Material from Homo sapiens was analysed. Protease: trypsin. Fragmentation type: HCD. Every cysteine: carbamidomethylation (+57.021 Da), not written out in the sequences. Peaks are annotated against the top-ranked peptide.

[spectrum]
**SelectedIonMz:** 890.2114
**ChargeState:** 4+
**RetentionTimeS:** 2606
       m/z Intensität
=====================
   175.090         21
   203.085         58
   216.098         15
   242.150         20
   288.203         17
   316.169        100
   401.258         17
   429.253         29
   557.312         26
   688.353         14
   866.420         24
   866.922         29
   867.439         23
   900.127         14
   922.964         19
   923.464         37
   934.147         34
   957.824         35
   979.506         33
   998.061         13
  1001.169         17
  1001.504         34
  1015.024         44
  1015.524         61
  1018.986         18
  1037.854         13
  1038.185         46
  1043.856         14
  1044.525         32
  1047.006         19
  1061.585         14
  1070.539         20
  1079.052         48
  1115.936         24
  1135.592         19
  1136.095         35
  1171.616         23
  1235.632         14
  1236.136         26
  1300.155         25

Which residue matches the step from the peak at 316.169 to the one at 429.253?
With a residue mass of 113.084, leucine or isoleucine (L/I) matches the gap of 113.084.

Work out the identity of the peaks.
175.090 (a2), 203.085 (b2), 242.150 (LQ internal), 288.203 (y2), 316.169 (b3), 401.258 (a4), 429.253 (b4), 557.312 (b5), 688.353 (b6), 866.420 (y14²⁺), 866.922 (y14²⁺ isotope), 900.127 (y23³⁺), 922.964 (y15²⁺), 923.464 (y15²⁺ isotope), 979.506 (y16²⁺), 1001.169 (y26³⁺), 1001.504 (y26³⁺ isotope), 1015.024 (y17²⁺), 1015.524 (y17²⁺ isotope), 1043.856 (y27³⁺), 1070.539 (b10-H2O), 1079.052 (y18²⁺), 1135.592 (y19²⁺), 1136.095 (y19²⁺ isotope), 1235.632 (y21²⁺), 1236.136 (y21²⁺ isotope), 1300.155 (y22²⁺)

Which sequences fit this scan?
* MALLQMATVEEAIQALIDLHNYNLGENHHLR, firm

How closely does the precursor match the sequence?
We calculate m/z 890.2052, so the error is +6.9 ppm.

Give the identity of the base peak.
That's b3 at m/z 316.169, in other words the first 3 residues (MAL), charge 1+.

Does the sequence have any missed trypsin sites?
Missed sites: 0.

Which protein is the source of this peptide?
Polypyrimidine tract-binding protein 2 (PTBP2, Q9UKA9), residues 493 to 523.